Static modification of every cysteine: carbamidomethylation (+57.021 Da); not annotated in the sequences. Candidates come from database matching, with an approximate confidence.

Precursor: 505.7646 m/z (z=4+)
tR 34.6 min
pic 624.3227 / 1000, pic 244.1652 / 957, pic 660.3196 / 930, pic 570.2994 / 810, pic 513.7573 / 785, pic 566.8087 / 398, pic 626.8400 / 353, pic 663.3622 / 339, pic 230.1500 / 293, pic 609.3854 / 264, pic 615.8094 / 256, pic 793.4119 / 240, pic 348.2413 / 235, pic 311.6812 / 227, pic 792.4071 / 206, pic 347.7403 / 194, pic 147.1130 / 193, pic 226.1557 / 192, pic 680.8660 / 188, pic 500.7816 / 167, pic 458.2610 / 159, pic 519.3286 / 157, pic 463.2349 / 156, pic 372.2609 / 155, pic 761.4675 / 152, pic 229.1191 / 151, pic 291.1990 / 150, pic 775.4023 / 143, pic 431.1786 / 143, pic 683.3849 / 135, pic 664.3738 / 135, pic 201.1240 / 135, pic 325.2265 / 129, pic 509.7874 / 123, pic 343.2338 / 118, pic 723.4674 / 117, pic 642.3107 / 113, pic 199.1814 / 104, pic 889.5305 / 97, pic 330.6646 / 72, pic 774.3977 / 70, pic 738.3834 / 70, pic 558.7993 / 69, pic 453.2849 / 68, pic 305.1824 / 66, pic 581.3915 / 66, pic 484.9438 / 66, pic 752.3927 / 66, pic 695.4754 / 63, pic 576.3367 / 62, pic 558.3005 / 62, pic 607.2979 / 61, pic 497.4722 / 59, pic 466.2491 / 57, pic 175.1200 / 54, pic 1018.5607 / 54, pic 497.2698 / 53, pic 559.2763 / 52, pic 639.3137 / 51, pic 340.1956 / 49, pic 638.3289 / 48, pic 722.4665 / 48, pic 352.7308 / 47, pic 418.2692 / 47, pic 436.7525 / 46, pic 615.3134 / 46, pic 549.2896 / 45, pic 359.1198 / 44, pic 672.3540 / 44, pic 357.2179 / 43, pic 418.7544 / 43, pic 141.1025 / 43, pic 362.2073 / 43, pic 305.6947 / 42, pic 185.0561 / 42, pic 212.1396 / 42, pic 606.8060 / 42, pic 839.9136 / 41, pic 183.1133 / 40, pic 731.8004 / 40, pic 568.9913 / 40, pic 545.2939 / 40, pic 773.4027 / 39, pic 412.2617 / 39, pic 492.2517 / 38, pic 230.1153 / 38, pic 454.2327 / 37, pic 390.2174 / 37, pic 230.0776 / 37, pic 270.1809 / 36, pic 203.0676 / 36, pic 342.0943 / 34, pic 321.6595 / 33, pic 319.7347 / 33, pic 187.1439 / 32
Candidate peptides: {"TKIDSDLDNEQK[GG]FKPK": "secure, 99%"}
Chemical formula: C87H142N24O31; Monoisotopic mass: 2019.0273 Da; Error: +1.0 ppm; Matched intensity: 52%; Bonds covered: 14 of 15; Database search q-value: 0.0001
Labelled peaks:
y9++ 624.32
y2 244.17
b6 660.32
y8++ 566.81
b2 230.15
y9-NH3++ 615.81
y1 147.11
y2-H2O 226.16
y10++ 680.87
y7-H2O++ 500.78
b4 458.26
y4 519.33
y3 372.26
y5 761.47
int(ID) 229.12
int(IDSD) 431.18
int(ID-CO) 201.12
b3-H2O 325.23
y7++ 509.79
b3 343.23
b6-H2O 642.31
y6 889.53
b6++ 330.66
y11++ 738.38
y8-NH3++ 13C 558.80
y8-NH3++ 558.30
y7 1018.56
y7+++ 340.20
y6-NH3++ 436.75
y9-H2O++ 615.31
int(DNE) 359.12
y10-NH3++ 672.35
int(DS-H2O) 185.06
b2-H2O 212.14
b5 545.29
b7 773.40
int(DN) 230.08
int(DS) 203.07
b6-H2O++ 321.66

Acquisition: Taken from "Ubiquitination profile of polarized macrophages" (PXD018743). Sample source (organism): Mus musculus. Recorded for this sample: material: macrophages; treatment: lipopolysaccharide; extract: K-ε-GG ubiquitin remnant peptide enrichment. Proteins were cut into peptides with trypsin. MS instrument: Q Exactive | fragmentation: HCD.